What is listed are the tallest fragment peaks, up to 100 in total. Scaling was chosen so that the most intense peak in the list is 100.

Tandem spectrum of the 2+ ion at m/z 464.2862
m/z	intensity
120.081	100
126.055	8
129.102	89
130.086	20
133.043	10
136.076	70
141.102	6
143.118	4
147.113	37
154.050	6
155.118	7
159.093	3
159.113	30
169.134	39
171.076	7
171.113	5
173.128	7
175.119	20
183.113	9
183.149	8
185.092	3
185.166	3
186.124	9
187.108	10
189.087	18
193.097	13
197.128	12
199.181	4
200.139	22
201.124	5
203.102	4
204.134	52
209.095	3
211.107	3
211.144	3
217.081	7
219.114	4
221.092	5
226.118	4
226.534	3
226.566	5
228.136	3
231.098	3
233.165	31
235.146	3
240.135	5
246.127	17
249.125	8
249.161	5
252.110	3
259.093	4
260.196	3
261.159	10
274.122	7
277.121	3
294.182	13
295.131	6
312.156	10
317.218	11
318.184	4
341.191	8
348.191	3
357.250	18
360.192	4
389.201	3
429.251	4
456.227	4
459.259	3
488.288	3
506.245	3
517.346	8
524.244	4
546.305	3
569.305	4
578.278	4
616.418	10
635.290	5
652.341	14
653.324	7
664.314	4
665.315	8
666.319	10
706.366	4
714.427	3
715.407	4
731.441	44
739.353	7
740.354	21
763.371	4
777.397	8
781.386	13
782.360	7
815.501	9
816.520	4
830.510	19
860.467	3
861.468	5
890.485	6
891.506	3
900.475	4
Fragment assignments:
* 175.119 = y1
* 517.346 = y4
* 616.418 = y5
* 731.441 = y6
* 830.510 = y7
* 197.128 = b2
* 312.156 = b3
* 169.134 = a2
Peptide candidates:
- PVDVTIKR (confidence 0.60)
Measured neutral mass: 926.558 Da

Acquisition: This one is from Fervidobacterium pennivorans DSM 9078. Experimental condition: strain: DSM 9078; genome: CP003260. Digestion enzyme: trypsin. MS used: Orbitrap Exploris 480.